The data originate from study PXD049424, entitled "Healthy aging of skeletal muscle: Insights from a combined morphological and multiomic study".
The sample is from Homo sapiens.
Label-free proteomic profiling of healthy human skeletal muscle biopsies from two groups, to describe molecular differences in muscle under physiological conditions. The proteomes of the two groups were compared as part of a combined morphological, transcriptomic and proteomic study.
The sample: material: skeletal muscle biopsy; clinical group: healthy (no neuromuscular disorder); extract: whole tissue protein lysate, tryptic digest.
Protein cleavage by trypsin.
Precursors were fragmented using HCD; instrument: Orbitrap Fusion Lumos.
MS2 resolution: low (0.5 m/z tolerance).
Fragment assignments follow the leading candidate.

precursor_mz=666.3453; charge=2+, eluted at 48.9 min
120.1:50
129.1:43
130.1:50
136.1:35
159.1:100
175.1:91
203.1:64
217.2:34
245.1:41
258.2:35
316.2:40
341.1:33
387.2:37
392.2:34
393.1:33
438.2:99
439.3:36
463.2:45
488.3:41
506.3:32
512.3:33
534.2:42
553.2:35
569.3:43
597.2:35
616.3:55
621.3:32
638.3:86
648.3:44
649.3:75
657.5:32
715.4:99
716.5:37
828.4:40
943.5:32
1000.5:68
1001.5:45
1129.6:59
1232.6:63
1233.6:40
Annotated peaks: 488.3 = y4, 616.3 = y5 +Q, 715.4 = y6 +V, 828.4 = y7 +I, 943.5 = y8 +D, 1000.5 = y9 +G, 1129.6 = y10 +E, 1232.6 = y11 +C, 203.1 = b2 +VC, 129.1 = y1-H2O, 175.1 = a2, 657.5 = precursor-H2O^2+, 716.5 = y6 iso1, 1001.5 = y9 iso1, 1233.6 = y11 iso1
Possible sequences: {"VCEGDIVQLEVK": "almost certain, 99%"}
Molecular formula: C57H98N14O20S
Monoisotopic mass: 1330.6803 Da
Precursor error: -3.2 ppm
Bonds covered: 8 of 11
Taxon: Homo sapiens
Precursor neutral mass: 1330.676 Da
Residues the ladder does not order: L9-K12